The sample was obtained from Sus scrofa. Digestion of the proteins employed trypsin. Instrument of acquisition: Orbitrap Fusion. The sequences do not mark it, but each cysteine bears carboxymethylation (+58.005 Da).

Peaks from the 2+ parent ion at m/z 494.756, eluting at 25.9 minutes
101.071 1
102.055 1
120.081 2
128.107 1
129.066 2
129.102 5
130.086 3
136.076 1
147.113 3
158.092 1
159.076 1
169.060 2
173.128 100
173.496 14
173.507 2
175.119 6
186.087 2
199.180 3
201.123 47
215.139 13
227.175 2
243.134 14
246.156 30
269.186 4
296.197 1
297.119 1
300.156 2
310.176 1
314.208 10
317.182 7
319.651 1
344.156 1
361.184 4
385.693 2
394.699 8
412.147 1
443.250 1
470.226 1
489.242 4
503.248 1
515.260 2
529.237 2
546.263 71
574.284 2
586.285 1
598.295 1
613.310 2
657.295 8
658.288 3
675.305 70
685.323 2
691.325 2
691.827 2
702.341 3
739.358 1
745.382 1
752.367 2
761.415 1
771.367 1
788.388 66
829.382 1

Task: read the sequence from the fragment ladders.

Neutral precursor mass: 987.497 Da, from m/z 494.756 at charge 2+.

y ladder, read from the C-terminal end, beginning with water plus a proton (19.018):
y1 175.119: +156.101 = R
y2 246.156: +71.037 = A
y3 361.184: +115.028 = D
y4 489.242: +128.058 = Q
y5 546.263: +57.021 = G
y6 675.305: +129.042 = E
y7 788.388: +113.083 = L/I
Delta mass, final y ion to intact peptide (MH+): 200.12 = possibly L/I + S, or T + V (order not shown)

Take a proton (1.007) as the start and read the b series from the N-terminus:
b2 201.123: +200.116 = possibly L/I + S, or T + V (order not shown)
b3 314.208: +113.085 = L/I
b4 443.250: +129.042 = E

Sequence with mass gaps: (200.116 Da)LEGQDAR. L is written for L/I.

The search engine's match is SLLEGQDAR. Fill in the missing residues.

Gap 200.116 -> SL (200.116)
Total: 987.499 Da calculated, 987.497 Da from the precursor.

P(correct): 99%
What each peak is: 101.071 (imm(Q)), 102.055 (imm(E)), 158.092 (y1-NH3), 173.128 (a2), 175.119 (y1), 186.087 (internal GQ), 199.180 (internal LL-CO), 201.123 (b2), 215.139 (internal LE-CO), 227.175 (internal LL), 243.134 (internal LE), 246.156 (y2), 296.197 (b3-H2O), 300.156 (internal LEG), 314.208 (b3), 344.156 (y3-NH3), 361.184 (y3), 385.693 (y7-H2O(2+)), 394.699 (y7(2+)), 443.250 (b4), 489.242 (y4), 529.237 (y5-NH3), 546.263 (y5), 657.295 (y6-H2O), 675.305 (y6), 771.367 (y7-NH3), 788.388 (y7)